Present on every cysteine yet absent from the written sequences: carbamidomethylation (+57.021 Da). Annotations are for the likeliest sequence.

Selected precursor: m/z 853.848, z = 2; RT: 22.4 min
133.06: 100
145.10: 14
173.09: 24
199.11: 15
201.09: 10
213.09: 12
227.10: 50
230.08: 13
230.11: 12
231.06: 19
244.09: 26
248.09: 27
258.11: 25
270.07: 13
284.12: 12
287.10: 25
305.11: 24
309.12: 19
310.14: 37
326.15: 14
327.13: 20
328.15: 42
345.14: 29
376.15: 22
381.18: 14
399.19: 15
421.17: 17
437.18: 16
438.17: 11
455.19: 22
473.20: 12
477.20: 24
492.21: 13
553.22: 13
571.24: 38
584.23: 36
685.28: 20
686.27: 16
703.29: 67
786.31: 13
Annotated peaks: 133.06 [y1+]; 248.09 [y2+]; 305.11 [y3+]; 376.15 [y4+]; 477.20 [y5+]; 703.29 [y7+]; 244.09 [b3+]; 345.14 [b4+]; 473.20 [b5+]; 230.08 [y2-H2O+]; 231.06 [y2-NH3+]; 287.10 [y3-H2O+]; 685.28 [y7-H2O+]; 686.27 [y7-NH3+]; 327.13 [b4-H2O+]; 455.19 [b5-H2O+]; 584.23 [b6-H2O+]; 786.31 [b8-H2O+]; 145.10 [internal TA-CO]; 173.09 [internal TA]; 199.11 [internal EP-CO]; 201.09 [internal AE]; 227.10 [internal EP]; 230.11 [internal TQ]; 258.11 [internal QE]; 310.14 [internal PET-H2O]; 328.15 [internal PET]; 399.19 [internal PETA]; 571.24 [internal PETAGD]
Sequence: EGGTQEMAAEPETAGDN
Estimated probability: 99%
Mods: none | Calculated monoisotopic mass: 1705.6737 Da | Backbone bonds with an ion: 9 of 16 | Organism: Felis catus | Precursor neutral mass: 1705.681 Da | Stretches of unproven order: E1-G3, E6-E10, P11-E12

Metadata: Sample origin: Felis catus. Recorded for this sample: material: brain tissue; health: healthy. The digestion used trypsin. Mass spectrometer: Q Exactive HF. Fragmentation method: HCD.